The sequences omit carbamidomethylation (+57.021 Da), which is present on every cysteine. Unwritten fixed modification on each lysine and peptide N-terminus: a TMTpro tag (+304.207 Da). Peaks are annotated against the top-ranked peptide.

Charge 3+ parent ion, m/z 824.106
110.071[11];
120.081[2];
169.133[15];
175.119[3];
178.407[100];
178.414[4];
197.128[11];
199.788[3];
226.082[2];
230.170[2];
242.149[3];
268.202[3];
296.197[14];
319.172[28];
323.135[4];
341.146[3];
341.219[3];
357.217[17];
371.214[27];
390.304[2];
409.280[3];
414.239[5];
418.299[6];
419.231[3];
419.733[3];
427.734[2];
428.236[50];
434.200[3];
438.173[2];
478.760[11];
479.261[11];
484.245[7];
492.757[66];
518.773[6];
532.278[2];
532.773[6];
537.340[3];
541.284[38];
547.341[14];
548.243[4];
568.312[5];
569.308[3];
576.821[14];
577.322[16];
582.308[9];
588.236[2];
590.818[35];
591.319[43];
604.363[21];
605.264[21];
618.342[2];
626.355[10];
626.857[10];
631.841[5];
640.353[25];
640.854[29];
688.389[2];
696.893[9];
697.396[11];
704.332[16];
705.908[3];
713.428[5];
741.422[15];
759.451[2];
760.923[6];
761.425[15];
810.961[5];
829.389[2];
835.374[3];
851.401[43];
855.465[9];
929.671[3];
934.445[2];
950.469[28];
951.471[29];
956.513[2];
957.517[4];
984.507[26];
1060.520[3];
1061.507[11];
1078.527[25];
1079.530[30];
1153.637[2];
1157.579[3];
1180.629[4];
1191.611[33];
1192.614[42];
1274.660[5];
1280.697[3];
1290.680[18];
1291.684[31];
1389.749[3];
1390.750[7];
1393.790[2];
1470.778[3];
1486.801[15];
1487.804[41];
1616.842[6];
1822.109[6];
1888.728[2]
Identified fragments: y_1 +R (175.119); y_3 +SG (319.172); y_4 +D (434.200); y_5 +N (548.243); y_6 +G (605.264); y_7 +V (704.332); y_8 +F (851.401); y_9 +V (950.469); y_10 +Q (1078.527); y_11 +L (1191.611); y_12 +V (1290.680); y_13 +V (1389.749); y_14 +P (1486.801); b_1 +L (418.299); b_2 +E (547.341); b_3 +G (604.363); b_4 +H (741.422); b_4++ (371.214); b_5 +N (855.465); b_5++ (428.236); b_6 +E (984.507); b_6++ (492.757); b_7++ +P (541.284); b_8 +V (1180.629); b_8++ (590.818); b_9++ +V (640.353); b_10++ +L (696.893); b_11++ +Q (760.923); y_6-NH3 (588.236); y_10-H2O (1060.520); y_10-NH3 (1061.507); b_5-H2O++ (419.231); b_6-NH3++ (484.245); b_7-H2O++ (532.278); b_7-NH3++ (532.773); b_8-NH3++ (582.308); b_9-NH3++ (631.841); a_1 (390.304); a_4 (713.428); a_6 (956.513); internal PV-CO (169.133); internal PV (197.128); internal LQ (242.149); internal PVV (296.197); internal NEP-H2O (323.135); internal NEP (341.146); internal VLQ (341.219); internal PVVL (409.280); internal EGHN (438.173); internal PVVLQ (537.340); Imm-H (110.071); Imm-F (120.081); b_8++ M+1 (591.319); b_9++ M+1 (640.854); b_10++ M+1 (697.396); y_9 M+1 (951.471); y_10 M+1 (1079.530); y_11 M+1 (1192.614)
Best candidate: LEGHNEPVVLQVFVGNDSGR
Confidence: 99%
PTMs: only the fixed ones
Calculated monoisotopic mass: 2469.2937 Da
Matched intensity: 70%
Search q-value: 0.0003
From protein: Nuclear factor of activated T-cells 5 (NFAT5, O94916)
Protein's organism: Homo sapiens
Residues the ladder does not order: S18-G19

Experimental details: Sample origin: Homo sapiens. Conditions of this sample: strain: HCT116; material: cell lysate; extract: soluble fraction after 48-58 °C heat gradient; multiplexed treatments: water control, O-acetyl-ADP-ribose, ADP-ribose, nicotinamide, NAD, AMP (1 mM each). Digest: trypsin. Acquisition: HCD on Orbitrap Fusion Lumos.